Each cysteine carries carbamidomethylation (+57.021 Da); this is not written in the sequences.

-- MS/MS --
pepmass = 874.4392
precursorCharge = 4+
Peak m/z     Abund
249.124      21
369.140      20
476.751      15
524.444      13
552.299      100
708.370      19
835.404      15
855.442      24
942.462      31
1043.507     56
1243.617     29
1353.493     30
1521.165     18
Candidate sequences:
1) TFAAETTLFEVAQQLQSESGITVTSFSTTFPR 60%
2) none of these 40%
Measured neutral mass: 3493.728 Da
Explained peaks: y6 (708.37); y7 (855.44); y8 (942.46); y9 (1043.51); y11 (1243.62); b2 (249.12); b8 (835.40)

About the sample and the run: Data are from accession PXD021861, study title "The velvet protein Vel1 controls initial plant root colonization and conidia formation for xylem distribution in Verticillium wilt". The biological source of the sample is Verticillium dahliae JR2. The proteins underwent trypsin digestion. Acquired on Q Exactive HF. Note that fragments of known charge are reported as if singly charged.